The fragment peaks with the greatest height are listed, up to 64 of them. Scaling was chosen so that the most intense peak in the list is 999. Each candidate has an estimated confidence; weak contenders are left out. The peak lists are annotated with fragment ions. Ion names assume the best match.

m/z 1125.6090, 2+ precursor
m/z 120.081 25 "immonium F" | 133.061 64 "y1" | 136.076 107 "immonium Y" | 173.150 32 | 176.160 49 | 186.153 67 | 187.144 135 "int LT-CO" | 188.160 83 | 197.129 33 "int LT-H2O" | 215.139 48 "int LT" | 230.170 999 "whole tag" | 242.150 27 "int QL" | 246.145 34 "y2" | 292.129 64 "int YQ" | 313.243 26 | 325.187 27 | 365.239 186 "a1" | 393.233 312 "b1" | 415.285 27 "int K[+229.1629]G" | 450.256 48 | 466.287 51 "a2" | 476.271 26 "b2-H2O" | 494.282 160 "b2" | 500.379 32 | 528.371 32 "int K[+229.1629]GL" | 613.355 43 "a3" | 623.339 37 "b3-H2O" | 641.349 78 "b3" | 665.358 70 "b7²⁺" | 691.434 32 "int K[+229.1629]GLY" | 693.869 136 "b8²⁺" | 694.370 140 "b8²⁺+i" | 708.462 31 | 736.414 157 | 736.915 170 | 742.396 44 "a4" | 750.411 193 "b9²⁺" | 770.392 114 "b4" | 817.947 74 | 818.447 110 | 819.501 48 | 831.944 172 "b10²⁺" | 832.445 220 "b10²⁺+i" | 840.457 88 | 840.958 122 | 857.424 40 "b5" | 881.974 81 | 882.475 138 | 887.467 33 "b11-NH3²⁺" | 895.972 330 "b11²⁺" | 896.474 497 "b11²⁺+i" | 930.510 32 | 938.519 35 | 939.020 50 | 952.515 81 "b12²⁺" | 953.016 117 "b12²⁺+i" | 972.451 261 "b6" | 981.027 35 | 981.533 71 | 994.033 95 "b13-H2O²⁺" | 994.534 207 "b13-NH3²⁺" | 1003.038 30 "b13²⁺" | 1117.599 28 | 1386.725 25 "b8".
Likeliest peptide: [+229.1629]-YTFESDK[+229.1629]GLYQLTIN [99%]
Modifications: a TMT 6/10/11-plex tag on the N-terminus and a TMT 6/10/11-plex tag on K7
Precursor mass error: +2.2 ppm
Cleavages seen: 14 of 14
Protein match: Titin (Ttn, A2ASS6)
Residues: 33527-33541
Observed mass: 2249.203 Da
Order not fixed by the main ion series: none

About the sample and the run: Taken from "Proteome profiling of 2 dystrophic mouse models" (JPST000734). Origin (species): Mus musculus. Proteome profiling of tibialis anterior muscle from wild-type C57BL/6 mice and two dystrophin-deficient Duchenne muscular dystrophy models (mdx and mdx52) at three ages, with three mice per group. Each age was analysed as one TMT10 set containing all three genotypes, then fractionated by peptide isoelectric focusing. The sample: strain: C57BL/6 background; material: tibialis anterior muscle; health: mixed: healthy and Duchenne muscular dystrophy models; time: 80 weeks of age; multiplexed genotypes: wild type, mdx, mdx52 (3 mice each); fraction: IEF fraction 35. The protein sample was treated with trypsin for digestion. Which instrument and fragmentation? Q Exactive and HCD.